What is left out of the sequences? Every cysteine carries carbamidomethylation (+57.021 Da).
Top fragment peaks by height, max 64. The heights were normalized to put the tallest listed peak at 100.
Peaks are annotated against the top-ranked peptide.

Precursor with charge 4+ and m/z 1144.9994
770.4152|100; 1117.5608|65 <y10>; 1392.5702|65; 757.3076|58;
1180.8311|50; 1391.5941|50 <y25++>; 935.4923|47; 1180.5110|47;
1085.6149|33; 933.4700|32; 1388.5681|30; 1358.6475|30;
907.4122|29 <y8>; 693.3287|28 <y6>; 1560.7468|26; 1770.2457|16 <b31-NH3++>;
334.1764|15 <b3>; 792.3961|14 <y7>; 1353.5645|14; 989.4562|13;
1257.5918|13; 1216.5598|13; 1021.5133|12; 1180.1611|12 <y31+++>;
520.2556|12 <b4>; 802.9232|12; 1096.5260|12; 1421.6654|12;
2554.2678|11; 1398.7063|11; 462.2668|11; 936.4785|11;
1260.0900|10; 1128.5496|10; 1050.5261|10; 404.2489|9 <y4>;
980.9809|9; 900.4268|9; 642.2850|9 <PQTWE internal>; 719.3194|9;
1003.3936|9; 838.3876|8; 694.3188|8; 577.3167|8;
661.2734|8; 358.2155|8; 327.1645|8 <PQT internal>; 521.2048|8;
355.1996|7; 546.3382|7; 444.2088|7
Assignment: GYIWNYGAIPQTWEDPGHNDKHTGCCGDNDPIDVCEIGSK isolated at M+1
Probability: 55%
Neutral mass: 4575.968 Da (M+1 peak)

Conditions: Organism(s): Homo sapiens. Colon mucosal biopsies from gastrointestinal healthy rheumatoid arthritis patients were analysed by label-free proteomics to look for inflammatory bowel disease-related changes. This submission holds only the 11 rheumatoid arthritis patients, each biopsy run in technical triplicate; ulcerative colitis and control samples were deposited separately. Sample details: material: colon mucosa biopsy; clinical group: rheumatoid arthritis, gastrointestinal healthy; method: label-free LC-MS/MS, Q Exactive Plus, positive DDA. The digesting enzyme was trypsin. The method of fragmentation was HCD.